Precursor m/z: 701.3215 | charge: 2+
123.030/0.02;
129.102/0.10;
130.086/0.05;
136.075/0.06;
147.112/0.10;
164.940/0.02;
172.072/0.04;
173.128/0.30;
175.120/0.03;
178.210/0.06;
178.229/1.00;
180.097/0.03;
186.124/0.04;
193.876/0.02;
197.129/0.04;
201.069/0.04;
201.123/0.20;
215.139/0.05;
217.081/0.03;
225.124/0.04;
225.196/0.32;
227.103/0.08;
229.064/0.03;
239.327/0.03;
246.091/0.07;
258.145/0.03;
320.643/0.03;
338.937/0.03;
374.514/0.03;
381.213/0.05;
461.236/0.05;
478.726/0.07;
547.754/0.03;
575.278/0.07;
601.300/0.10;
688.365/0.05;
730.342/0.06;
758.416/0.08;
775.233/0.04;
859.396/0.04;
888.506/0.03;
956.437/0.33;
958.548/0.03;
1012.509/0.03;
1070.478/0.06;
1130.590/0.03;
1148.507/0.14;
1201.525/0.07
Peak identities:
y1	147.112
y3	381.213
y5	601.300
y6	730.342
y7	859.396
y8	956.437
y8²⁺	478.726
y9	1070.478
y10	1201.525
b2	201.123
y1-H2O	129.102
y1-NH3	130.086
a2	173.128
imm Y	136.075
Putative peptide: SLMNPEEGYSFK (confidence 0.99)
Calculated monoisotopic mass: 1400.6282 Da; Error: +0.2 ppm; Explained intensity: 37%; Order taken from the database: S1-L2, G8-Y9, S10-F11

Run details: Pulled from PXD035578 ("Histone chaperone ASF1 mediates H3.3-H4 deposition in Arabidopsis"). Sampled organism(s): Arabidopsis thaliana. The proteins were cleaved with trypsin. MS/MS fragmentation: HCD.